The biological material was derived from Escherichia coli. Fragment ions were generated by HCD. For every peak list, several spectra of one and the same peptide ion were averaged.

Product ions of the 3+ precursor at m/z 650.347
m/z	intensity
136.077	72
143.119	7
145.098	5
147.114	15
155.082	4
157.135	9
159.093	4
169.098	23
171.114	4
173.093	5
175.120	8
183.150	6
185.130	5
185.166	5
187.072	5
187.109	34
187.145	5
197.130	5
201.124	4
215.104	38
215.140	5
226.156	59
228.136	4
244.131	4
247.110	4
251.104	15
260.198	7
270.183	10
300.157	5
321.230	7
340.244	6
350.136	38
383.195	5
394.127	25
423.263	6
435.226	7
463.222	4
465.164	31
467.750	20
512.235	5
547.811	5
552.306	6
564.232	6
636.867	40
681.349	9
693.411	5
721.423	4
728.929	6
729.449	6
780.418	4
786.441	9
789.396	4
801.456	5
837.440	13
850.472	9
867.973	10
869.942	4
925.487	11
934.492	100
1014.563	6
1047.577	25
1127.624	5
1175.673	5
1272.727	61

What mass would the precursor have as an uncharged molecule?
Mass (neutral) 1948.019 Da, computed as (m/z − 1.00728) × 3.

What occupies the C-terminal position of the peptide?
Lysine, i.e. K.

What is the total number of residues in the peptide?
It has 17 residues.

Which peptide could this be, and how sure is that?
VDYDAIPKLPGVEEYIK
Confidence in the match: near certain, 99%
Other contenders: nothing close

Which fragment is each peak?
immonium Y = 136.077 | y1 = 147.114 | int. PG = 155.082 | int. AI-CO = 157.135 | int. AI = 185.130 | int. DA = 187.072 | a2 = 187.109 | b2 = 215.104 | int. PK = 226.156 | y2 = 260.198 | int. DAI = 300.157 | int. YDA = 350.136 | int. PGVE = 383.195 | int. DYD = 394.127 | y3 = 423.263 | int. YDAI = 463.222 | int. DYDA = 465.164 | y8^2+ = 467.750 | int. PGVEE = 512.235 | y4 = 552.306 | b5 = 564.232 | y11^2+ = 636.867 | y5 = 681.349 | y12^2+ = 693.411 | y13^2+ = 728.929 | y6 = 780.418 | y14^2+ = 786.441 | y7 = 837.440 | y15^2+ = 867.973 | y16^2+ = 925.487 | y8 = 934.492 | y9 = 1047.577 | y10 = 1175.673 | y11 = 1272.727